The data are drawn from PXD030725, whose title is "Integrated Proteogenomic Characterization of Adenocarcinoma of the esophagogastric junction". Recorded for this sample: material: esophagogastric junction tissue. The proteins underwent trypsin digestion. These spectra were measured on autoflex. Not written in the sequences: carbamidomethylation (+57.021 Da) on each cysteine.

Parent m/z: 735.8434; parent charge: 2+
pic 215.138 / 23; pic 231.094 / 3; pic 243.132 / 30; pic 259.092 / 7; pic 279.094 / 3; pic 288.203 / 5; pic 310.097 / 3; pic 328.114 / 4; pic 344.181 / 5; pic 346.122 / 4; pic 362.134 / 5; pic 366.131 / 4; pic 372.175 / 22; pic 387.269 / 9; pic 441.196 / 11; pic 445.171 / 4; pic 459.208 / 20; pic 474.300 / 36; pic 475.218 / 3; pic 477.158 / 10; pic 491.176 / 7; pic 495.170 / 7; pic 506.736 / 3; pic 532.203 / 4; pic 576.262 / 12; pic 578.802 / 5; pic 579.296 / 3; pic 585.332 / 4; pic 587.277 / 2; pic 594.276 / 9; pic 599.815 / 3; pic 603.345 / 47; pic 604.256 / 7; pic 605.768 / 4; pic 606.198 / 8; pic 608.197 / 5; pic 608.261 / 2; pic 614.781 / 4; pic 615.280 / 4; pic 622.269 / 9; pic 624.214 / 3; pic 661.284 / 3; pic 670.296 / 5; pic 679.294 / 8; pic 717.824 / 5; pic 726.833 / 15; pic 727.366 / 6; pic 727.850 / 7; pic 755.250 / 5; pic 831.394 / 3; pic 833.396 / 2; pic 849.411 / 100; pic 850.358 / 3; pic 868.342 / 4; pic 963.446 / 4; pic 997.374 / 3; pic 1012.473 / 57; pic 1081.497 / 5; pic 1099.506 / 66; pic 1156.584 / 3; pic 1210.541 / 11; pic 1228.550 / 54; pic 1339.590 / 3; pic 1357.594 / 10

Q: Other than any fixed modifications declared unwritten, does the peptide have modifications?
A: No, nothing to report.

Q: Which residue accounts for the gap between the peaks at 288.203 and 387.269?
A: The separation is 99.066, consistent with valine (V) at residue mass 99.068.

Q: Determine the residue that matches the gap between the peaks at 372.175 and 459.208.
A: The distance between the peaks is 87.033, which fits the residue mass of serine (S), 87.032.

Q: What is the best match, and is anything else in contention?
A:
#1 LEESYDMESVLR (almost certain)

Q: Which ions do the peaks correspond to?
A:
a2: 215.138
b2: 243.132
int EE: 259.092
int YD: 279.094
y2: 288.203
int EES-H2O: 328.114
a3: 344.181
int EES: 346.122
int SYD: 366.131
b3: 372.175
y3: 387.269
b4-H2O: 441.196
b4: 459.208
y4: 474.300
int ESYD: 495.170
y8++: 506.736
y5-H2O: 585.332
a5: 594.276
y5: 603.345
b5-H2O: 604.256
y10-H2O++: 605.768
y10++: 614.781
y10++ isotope: 615.280
b5: 622.269
y11-H2O++: 670.296
y11++: 679.294
parent-H2O++: 726.833
y7-H2O: 831.394
y7: 849.411
b7: 868.342
b8: 997.374
y8: 1012.473
y9-H2O: 1081.497
y9: 1099.506
y10-H2O: 1210.541
y10: 1228.550
y11-H2O: 1339.590
y11: 1357.594

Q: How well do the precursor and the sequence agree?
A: The calculated m/z comes out at 735.8427, for an error of +1.0 ppm.